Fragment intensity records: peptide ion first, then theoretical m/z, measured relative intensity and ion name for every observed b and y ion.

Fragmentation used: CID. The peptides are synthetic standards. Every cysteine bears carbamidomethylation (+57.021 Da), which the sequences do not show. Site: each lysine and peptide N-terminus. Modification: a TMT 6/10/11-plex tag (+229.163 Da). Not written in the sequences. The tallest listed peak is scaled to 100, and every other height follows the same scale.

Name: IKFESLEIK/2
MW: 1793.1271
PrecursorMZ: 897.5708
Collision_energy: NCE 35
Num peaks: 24
343.25 10 b1
366.25 1 y4 2+
376.28 47 y1
409.76 2 y5 2+
474.28 1 y6 2+
489.36 50 y2
532.33 4 b5 2+
588.87 4 b6 2+
618.40 19 y3
653.39 21 b7 2+
700.51 29 b2
709.94 17 b8 2+
726.45 36 y8 2+
731.49 15 y4
818.52 100 y5
847.58 31 b3
947.56 18 y6
976.62 39 b4
1063.66 5 b5
1094.63 32 y7
1176.74 23 b6
1305.78 66 b7
1418.87 45 b8
1451.89 20 y8

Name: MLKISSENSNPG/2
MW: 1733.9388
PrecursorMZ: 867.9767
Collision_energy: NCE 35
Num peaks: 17
474.29 1 b2
559.85 2 b6 2+
624.38 6 b7 2+
681.40 13 b8 2+
724.91 17 b9 2+
781.93 100 b10 2+
830.46 7 b11 2+
831.55 5 b3
944.64 4 b4
1031.67 3 b5
1118.70 1 b6
1247.74 3 b7
1261.66 1 y10
1361.79 1 b8
1374.74 1 y11
1448.82 2 b9
1562.86 4 b10

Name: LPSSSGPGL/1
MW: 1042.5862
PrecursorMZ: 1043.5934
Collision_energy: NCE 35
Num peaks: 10
343.25 11 b1
430.23 1 y5
517.26 5 y6
527.34 4 b3
604.29 2 y7
614.37 7 b4
701.40 100 b5
758.42 19 b6
855.48 1 b7
912.50 9 b8

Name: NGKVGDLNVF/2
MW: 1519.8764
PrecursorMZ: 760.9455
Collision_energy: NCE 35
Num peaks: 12
344.21 2 b1
457.79 2 b5 2+
515.31 100 b6 2+
571.85 10 b7 2+
628.87 78 b8 2+
664.33 20 y6
678.41 49 b9 2+
857.56 3 b4
1029.61 4 b6
1142.69 2 b7
1177.68 3 y9
1256.74 1 b8

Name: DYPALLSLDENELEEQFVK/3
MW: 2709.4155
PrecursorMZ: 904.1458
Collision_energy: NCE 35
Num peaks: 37
345.20 5 b1
375.74 6 y4 2+
376.28 100 y1
440.26 2 y5 2+
475.34 39 y2
504.78 2 y6 2+
508.26 13 b2
561.32 5 y7 2+
605.31 3 b3
622.41 30 y3
625.85 5 y8 2+
676.35 15 b4
682.87 5 y9 2+
747.39 7 y10 2+
750.47 20 y4
789.43 43 b5
804.90 8 y11 2+
861.44 15 y12 2+
879.51 20 y5
961.50 3 y14 2+
989.55 22 b7
1008.56 14 y6
1018.04 2 y15 2+
1053.56 5 y16 2+
1102.63 25 b8
1121.64 10 y7
1217.66 8 b9
1250.68 2 y8
1346.70 8 b10
1364.73 2 y9
1460.75 2 b11
1589.79 5 b12
1608.80 1 y11
1702.87 5 b13
1721.88 1 y12
1831.92 3 b14
1960.96 1 b15

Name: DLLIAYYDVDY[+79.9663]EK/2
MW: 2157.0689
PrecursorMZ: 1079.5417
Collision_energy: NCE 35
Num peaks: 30
345.20 38 b1
376.28 59 y1
458.28 39 b2
505.32 8 y2
539.24 3 y6 2+
571.37 100 b3
620.77 4 y7 2+
684.45 80 b4
702.30 11 y8 2+
737.82 19 y9 2+
748.35 63 y3
755.49 91 b5
794.36 6 y10 2+
850.90 19 y11 2+
863.37 37 y4
907.45 11 y12 2+
918.55 49 b6
962.44 96 y5
1081.61 3 b7
1196.64 54 b8
1240.53 52 y7
1295.71 22 b9
1403.60 58 y8
1410.74 36 b10
1474.63 72 y9
1587.72 26 y10
1653.77 3 b11
1700.80 10 y11
1782.81 6 b12
1813.89 14 y12

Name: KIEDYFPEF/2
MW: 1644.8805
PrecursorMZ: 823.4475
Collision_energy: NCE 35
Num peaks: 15
295.13 1 y2
392.18 33 y3
472.79 56 b4 2+
539.25 8 y4
554.33 30 b5 2+
587.43 5 b1
627.86 100 b6 2+
676.39 36 b7 2+
700.51 4 b2
702.31 2 y5
740.91 87 b8 2+
829.55 3 b3
944.58 23 b4
1107.65 18 b5
1254.71 87 b6

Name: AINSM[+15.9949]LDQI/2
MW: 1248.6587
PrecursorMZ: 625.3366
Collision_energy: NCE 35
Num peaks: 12
260.16 15 y2
375.19 23 y3
414.29 23 b2
488.27 23 y4
528.33 31 b3
615.37 31 b4
722.34 8 y6
762.40 100 b5
836.38 8 y7
875.49 100 b6
990.51 62 b7
1118.57 8 b8

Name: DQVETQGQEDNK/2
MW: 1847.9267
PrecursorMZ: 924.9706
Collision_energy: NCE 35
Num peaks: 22
345.20 28 b1
376.28 9 y1
473.26 41 b2
490.32 100 y2
572.32 27 b3
605.35 21 y3
701.37 55 b4
734.39 18 y4
802.41 23 b5
862.45 8 y5
919.47 8 y6
930.47 12 b6
987.49 8 b7
1047.53 10 y7
1115.55 13 b8
1148.57 48 y8
1244.60 19 b9
1277.62 36 y9
1359.62 100 b10
1376.69 14 y10
1473.67 11 b11
1504.74 18 y11

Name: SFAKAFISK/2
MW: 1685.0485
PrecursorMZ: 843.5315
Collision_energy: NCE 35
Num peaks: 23
317.20 12 b1
376.28 42 y1
446.79 14 b4 2+
463.31 83 y2
464.27 30 b2
482.31 10 b5 2+
535.31 19 b3
555.84 37 b6 2+
576.39 66 y3
611.90 23 y7 2+
612.38 26 b7 2+
655.90 15 b8 2+
685.43 65 y8 2+
723.46 68 y4
794.50 100 y5
892.57 81 b4
963.60 61 b5
1110.67 81 b6
1151.76 35 y6
1222.79 33 y7
1223.76 85 b7
1310.79 29 b8
1369.86 16 y8

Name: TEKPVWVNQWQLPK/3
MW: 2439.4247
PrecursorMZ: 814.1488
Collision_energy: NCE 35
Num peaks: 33
331.22 2 b1
376.28 17 y1
409.26 4 b3 2+
460.26 5 b2
473.33 89 y2
507.32 13 b5 2+
571.83 1 y7 2+
586.41 34 y3
600.36 26 b6 2+
649.90 20 b7 2+
706.92 37 b8 2+
714.47 24 y4
763.94 2 y10 2+
770.95 91 b9 2+
817.52 4 b3
863.99 41 b10 2+
900.55 23 y5
914.57 5 b4
928.02 100 b11 2+
984.56 80 b12 2+
991.09 6 y12 2+
1013.64 8 b5
1028.61 4 y6
1033.09 1 b13 2+
1055.61 2 y13 2+
1142.65 27 y7
1199.72 5 b6
1241.72 3 y8
1298.79 7 b7
1412.83 3 b8
1427.80 2 y9
1540.89 2 b9
1623.92 1 y11

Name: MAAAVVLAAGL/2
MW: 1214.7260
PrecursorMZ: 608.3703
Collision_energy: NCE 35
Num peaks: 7
331.20 6 y4
444.28 7 y5
543.35 100 y6
673.39 4 b5
772.46 9 b6
885.54 9 b7
956.58 7 b8

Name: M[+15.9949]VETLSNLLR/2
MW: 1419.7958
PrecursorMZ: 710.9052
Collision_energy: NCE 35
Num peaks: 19
288.20 4 y2
301.68 7 y5 2+
358.23 48 y6 2+
377.21 44 b1
401.29 14 y3
473.27 10 y8 2+
476.27 19 b2
515.33 18 y4
602.36 26 y5
605.32 56 b3
715.45 8 y6
816.49 100 y7
819.45 31 b5
906.48 23 b6
945.54 53 y8
1020.52 15 b7
1044.60 97 y9
1133.61 30 b8
1246.69 44 b9

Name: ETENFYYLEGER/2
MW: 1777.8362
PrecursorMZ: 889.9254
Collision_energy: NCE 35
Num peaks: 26
304.16 2 y2
359.21 63 b1
361.18 60 y3
383.69 3 y6 2+
460.26 19 b2
465.22 3 y7 2+
490.23 16 y4
589.30 48 b3
595.78 4 y9 2+
603.31 100 y5
660.30 9 y10 2+
703.35 55 b4
710.82 2 y11 2+
766.37 36 y6
850.41 70 b5
929.44 35 y7
1013.48 87 b6
1076.50 43 y8
1176.54 85 b7
1190.55 68 y9
1289.63 67 b8
1319.59 29 y10
1418.67 94 b9
1420.64 85 y11
1475.69 6 b10
1604.73 55 b11